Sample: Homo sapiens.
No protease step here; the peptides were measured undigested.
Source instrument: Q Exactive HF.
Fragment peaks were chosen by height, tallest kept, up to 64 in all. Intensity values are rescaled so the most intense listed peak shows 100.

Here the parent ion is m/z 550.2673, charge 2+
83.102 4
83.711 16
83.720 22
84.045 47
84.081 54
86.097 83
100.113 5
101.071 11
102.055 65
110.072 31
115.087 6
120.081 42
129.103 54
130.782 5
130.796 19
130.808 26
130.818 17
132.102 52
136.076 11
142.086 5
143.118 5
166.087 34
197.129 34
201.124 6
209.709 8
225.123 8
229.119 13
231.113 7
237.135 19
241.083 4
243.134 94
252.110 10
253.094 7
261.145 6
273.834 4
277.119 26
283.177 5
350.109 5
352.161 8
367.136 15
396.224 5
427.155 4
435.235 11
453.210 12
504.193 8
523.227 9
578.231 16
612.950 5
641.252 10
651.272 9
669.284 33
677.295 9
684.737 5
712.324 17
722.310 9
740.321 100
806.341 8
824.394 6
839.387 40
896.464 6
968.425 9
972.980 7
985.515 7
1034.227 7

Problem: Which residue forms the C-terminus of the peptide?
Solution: Leucine or isoleucine, i.e. L/I.

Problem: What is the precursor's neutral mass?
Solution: 1098.520 Da, the result of (m/z minus 1.00728) times 2.

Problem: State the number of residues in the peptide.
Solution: It contains 10 residues.

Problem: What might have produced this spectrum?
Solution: VHDTSEAVEL
Probability correct: 0.99
Close rivals: nothing close

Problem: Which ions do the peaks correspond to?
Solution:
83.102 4 ?
83.711 16 ?
83.720 22 ?
84.045 47 Imm-E-H2O
84.081 54 ?
86.097 83 Imm-L/I
100.113 5 ?
101.071 11 ?
102.055 65 Imm-E
110.072 31 Imm-H
115.087 6 ?
120.081 42 ?
129.103 54 ?
130.782 5 ?
130.796 19 ?
130.808 26 ?
130.818 17 ?
132.102 52 y1
136.076 11 ?
142.086 5 ?
143.118 5 ?
166.087 34 ?
197.129 34 ?
201.124 6 internal VE-CO
209.709 8 ?
225.123 8 ?
229.119 13 internal VE
231.113 7 ?
237.135 19 b2
241.083 4 ?
243.134 94 y2-H2O
252.110 10 ?
253.094 7 internal HD
261.145 6 y2
273.834 4 ?
277.119 26 ?
283.177 5 ?
350.109 5 ?
352.161 8 b3
367.136 15 ?
396.224 5 ?
427.155 4 ?
435.235 11 ?
453.210 12 b4
504.193 8 ?
523.227 9 ?
578.231 16 ?
612.950 5 ?
641.252 10 ?
651.272 9 b6-H2O
669.284 33 b6
677.295 9 ?
684.737 5 ?
712.324 17 a7
722.310 9 b7-H2O
740.321 100 b7
806.341 8 ?
824.394 6 ?
839.387 40 b8
896.464 6 ?
968.425 9 b9
972.980 7 ?
985.515 7 ?
1034.227 7 ?

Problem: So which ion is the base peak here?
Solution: The peak at m/z 740.321 belongs to b7, i.e. the first 7 residues (VHDTSEA), charge 1+.

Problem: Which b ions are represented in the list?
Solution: b2, b3, b4, b6, b7, b8 and b9.

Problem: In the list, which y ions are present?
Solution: y1 and y2.

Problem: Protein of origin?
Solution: A-kinase anchor protein 17A (AKAP17A, Q02040), residues 7 to 16.